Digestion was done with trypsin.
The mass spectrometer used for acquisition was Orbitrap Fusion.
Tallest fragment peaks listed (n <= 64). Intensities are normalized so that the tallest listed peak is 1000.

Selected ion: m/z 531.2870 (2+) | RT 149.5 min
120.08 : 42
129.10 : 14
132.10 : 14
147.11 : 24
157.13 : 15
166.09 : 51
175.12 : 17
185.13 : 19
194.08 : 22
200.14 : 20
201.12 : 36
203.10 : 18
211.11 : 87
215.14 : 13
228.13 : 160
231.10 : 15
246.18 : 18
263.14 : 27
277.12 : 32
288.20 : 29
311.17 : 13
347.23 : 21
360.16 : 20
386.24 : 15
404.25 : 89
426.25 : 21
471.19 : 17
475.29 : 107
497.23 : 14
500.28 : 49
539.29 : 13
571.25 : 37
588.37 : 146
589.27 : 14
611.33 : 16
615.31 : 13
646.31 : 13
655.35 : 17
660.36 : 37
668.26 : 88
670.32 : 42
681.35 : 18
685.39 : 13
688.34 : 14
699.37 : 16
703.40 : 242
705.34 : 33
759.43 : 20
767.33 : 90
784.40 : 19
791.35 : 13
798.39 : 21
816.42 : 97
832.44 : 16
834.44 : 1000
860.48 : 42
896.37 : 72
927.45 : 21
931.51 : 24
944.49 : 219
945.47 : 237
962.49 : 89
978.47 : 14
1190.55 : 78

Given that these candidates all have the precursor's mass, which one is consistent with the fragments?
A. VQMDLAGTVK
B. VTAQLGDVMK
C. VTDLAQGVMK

Which one? A, VQMDLAGTVK. The number of matched b and y ions is 10 for A, 3 for B and 3 for C.

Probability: 99%
Labelled peaks:
ion	m/z
y1-H2O	129.10
y1	147.11
internal LA-CO	157.13
internal LA	185.13
a2	200.14
internal TV	201.12
b2-NH3	211.11
b2	228.13
y2	246.18
y3	347.23
internal MDL	360.16
y4-H2O	386.24
y4	404.25
y5	475.29
y6	588.37
y7-H2O	685.39
y7	703.40
y8-H2O	816.42
y8	834.44
y9-H2O	944.49
y9-NH3	945.47
y9	962.49